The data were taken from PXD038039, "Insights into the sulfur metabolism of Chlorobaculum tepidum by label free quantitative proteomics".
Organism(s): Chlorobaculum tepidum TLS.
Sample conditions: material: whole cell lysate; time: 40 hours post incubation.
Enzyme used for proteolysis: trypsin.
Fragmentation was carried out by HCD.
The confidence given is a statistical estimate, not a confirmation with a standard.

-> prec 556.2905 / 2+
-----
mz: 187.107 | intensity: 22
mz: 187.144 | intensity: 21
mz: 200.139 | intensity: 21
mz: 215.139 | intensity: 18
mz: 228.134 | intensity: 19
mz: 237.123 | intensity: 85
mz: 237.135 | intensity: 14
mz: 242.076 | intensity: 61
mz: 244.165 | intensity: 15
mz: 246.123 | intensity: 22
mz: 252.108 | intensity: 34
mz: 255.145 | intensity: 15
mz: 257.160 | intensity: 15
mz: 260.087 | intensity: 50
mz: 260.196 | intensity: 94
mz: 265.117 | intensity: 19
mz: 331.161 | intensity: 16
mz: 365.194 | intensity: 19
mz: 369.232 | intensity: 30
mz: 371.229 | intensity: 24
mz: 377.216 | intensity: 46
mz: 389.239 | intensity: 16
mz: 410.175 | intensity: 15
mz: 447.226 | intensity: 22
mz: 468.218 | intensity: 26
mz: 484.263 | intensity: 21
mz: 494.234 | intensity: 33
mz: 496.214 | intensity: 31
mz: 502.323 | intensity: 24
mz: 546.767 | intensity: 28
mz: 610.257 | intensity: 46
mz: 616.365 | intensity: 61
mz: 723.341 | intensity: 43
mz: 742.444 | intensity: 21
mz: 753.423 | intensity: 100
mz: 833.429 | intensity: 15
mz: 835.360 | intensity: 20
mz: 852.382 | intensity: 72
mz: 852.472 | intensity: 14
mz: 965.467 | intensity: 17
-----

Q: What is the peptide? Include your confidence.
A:
1. GSDVHNIELK (confident)

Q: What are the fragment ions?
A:
mz,ion
200.139,internal NI-CO
228.134,internal NI
237.135,internal VH
242.076,b(3)-H2O
252.108,internal HN
260.087,b(3)
260.196,y(2)
365.194,internal HNI
371.229,y(3)-H2O
377.216,y(6) 2+
389.239,y(3)
468.218,a(5)
484.263,y(8) 2+
494.234,internal HNIE
496.214,b(5)
502.323,y(4)
610.257,b(6)
616.365,y(5)
723.341,b(7)
753.423,y(6)
835.360,b(8)-NH3
852.382,b(8)
965.467,b(9)

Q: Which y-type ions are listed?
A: y2, y3, y4, y5, y6 and y8.

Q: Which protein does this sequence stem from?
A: Large ribosomal subunit protein uL2 (rplB, Q8KAH5), residues 138 to 147.